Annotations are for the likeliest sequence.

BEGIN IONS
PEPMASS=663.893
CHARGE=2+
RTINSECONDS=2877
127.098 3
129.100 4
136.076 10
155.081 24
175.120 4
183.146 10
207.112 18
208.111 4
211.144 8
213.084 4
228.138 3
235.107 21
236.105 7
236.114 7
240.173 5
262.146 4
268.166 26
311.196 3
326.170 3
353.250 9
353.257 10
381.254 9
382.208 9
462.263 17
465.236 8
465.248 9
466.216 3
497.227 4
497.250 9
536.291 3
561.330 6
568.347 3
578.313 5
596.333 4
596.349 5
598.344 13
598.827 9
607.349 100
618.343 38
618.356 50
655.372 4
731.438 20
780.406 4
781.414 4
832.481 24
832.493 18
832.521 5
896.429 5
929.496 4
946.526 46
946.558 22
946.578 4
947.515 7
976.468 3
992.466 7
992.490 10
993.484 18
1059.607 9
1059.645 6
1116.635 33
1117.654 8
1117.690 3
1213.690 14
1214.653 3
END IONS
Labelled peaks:
175.120 → y1 +R
262.146 → y2 +S
462.263 → y4 +SL
561.330 → y5 +V
618.356 → y6 +G
731.438 → y7 +L
832.493 → y8 +T
946.526 → y9 +N
1059.607 → y10 +L
1116.635 → y11 +G
1213.690 → y12 +P
607.349 → y12 2+
211.144 → b2 +IP
268.166 → b3 +G
381.254 → b4 +L
596.333 → b6 +NT
929.496 → y9-NH3
465.248 → y9-NH3 2+
598.344 → y12-H2O 2+
598.827 → y12-NH3 2+
578.313 → b6-H2O
183.146 → a2
240.173 → a3
353.257 → a4
568.347 → a6
655.372 → precursor-NH3 2+
155.081 → int. PG
228.138 → int. LN
382.208 → int. PGLN
947.515 → y9 isotope
1117.654 → y11 isotope
Possible sequences:
* IPGLNTLGVSLSR (confidence 0.99)
Mods: none; Monoisotopic mass: 1325.7667 Da; Matched intensity: 63%; Cleavages seen: 11 of 12; Precursor neutral mass: 1325.771 Da; Stretches of unproven order: S10-L11

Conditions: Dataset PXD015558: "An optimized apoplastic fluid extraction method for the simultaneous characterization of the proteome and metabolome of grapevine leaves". Organism(s): Vitis vinifera. Digestion of the proteins employed trypsin. Measurements were performed with TripleTOF 6600 as the instrument.